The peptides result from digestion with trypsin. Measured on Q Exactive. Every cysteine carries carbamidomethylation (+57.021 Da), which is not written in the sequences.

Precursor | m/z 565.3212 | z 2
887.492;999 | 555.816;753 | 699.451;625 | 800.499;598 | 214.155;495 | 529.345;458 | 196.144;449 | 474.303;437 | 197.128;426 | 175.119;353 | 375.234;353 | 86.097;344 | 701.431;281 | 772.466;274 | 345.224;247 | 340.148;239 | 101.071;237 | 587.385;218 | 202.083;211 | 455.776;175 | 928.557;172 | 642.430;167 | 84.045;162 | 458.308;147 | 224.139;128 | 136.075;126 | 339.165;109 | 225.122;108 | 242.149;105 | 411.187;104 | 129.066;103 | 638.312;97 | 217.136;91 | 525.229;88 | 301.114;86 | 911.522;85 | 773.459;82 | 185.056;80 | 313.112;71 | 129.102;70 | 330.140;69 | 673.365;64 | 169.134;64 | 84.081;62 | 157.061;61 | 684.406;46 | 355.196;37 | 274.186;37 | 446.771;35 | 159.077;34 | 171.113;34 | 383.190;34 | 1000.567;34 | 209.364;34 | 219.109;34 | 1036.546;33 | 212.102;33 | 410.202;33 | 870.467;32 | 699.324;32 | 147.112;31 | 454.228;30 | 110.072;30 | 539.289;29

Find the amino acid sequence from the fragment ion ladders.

At charge 2+, a precursor m/z of 565.3212 gives a neutral mass of 1128.628 Da.

With water plus a proton (19.018) as the starting point, the y ladder from the C-terminus reads:
y1 175.119: +156.101 = R
y3 345.224: +170.105 = a gap that may be A + V, or G + L/I (this step gives no order)
y4 458.308: +113.084 = L/I
y5 529.345: +71.037 = A
y6 642.430: +113.085 = L/I
y7 699.451: +57.021 = G
y8 800.499: +101.048 = T
y9 928.557: +128.058 = Q
Going from the last y ion to the whole peptide (MH+): 201.08 = a gap that may be N + S (this step gives no order)

The b-ion series, read from the N-terminus, with a start of 1.007 (one proton):
b2 202.083: +201.076 = a gap that may be N + S (this step gives no order)
b3 330.140: +128.057 = Q

Sequence with mass gaps: (201.076 Da)QTGLAL(170.105 Da)R. Mass does not tell L from I, so L stands for either.

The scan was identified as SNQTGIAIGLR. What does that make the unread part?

201.076 Da is SN, whose residues add up to 201.075.
170.105 Da is GL, whose residues add up to 170.106.
Total: 1128.625 Da calculated, 1128.628 Da from the precursor.

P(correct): 99%
Fragment ions: y1+ = 175.119, y3+ = 345.224, y4+ = 458.308, y5+ = 529.345, y6+ = 642.430, y7+ = 699.451, y8+ = 800.499, y9+ = 928.557, b2+ = 202.083, b3+ = 330.140, y9-NH3+ = 911.522, y9-H2O++ = 455.776, b2-NH3+ = 185.056, b3-NH3+ = 313.112, int(GIA) = 242.149, immonium Q-NH3 = 84.045, immonium L/I = 86.097, immonium Q = 101.071